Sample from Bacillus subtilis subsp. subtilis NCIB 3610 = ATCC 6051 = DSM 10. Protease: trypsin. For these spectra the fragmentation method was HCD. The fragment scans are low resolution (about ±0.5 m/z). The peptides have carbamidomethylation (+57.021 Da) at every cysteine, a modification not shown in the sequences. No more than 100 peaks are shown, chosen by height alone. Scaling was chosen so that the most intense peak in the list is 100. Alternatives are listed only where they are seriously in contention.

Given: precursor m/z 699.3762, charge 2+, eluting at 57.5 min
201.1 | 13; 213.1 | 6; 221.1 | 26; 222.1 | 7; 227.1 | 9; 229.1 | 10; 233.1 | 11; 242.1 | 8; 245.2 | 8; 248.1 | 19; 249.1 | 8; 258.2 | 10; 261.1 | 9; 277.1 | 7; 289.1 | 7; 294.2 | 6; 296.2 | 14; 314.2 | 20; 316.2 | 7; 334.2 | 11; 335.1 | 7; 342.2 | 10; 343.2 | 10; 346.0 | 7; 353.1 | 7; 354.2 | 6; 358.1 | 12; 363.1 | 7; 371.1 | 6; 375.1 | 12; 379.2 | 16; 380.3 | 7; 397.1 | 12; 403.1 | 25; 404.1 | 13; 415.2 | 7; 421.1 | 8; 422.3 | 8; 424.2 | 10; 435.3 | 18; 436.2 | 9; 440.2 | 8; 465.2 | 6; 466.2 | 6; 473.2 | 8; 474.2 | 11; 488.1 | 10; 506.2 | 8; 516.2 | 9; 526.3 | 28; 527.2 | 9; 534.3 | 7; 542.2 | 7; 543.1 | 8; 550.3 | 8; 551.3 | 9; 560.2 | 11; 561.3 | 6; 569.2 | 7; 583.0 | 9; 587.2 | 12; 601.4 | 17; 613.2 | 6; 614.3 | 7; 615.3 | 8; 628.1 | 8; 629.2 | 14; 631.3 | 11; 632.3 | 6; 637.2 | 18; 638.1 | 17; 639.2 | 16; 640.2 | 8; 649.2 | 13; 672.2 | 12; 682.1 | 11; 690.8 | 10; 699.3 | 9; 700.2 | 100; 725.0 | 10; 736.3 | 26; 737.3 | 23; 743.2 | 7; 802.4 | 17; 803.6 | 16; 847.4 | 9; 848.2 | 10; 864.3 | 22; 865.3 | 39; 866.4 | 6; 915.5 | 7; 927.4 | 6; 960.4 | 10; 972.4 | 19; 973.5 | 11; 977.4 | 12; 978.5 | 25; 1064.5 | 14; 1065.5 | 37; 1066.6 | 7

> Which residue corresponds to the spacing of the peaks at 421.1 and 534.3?
A difference of 113.2 is observed; it matches leucine or isoleucine (L/I), residue mass 113.1.

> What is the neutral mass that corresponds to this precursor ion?
Mass (neutral) 1396.738 Da, computed as (m/z − 1.00728) × 2.

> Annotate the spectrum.
- y3, 435.3
- y4, 550.3
- y5, 637.2
- y6, 736.3
- y7, 864.3
- y8, 977.4
- y9, 1064.5
- b2, 221.1
- b3, 334.2
- b4, 421.1
- b5, 534.3
- b3-H2O, 316.2
- b4-H2O, 403.1
- b5-H2O, 516.2
- a5, 506.2

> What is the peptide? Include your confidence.
YGLSLQVSDLFR
Match confidence: very high

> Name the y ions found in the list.
y3, y4, y5, y6, y7, y8 and y9.

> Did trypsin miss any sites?
None were missed.

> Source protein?
Plipastatin synthase subunit C (ppsC, P39847), residues 2051 to 2062.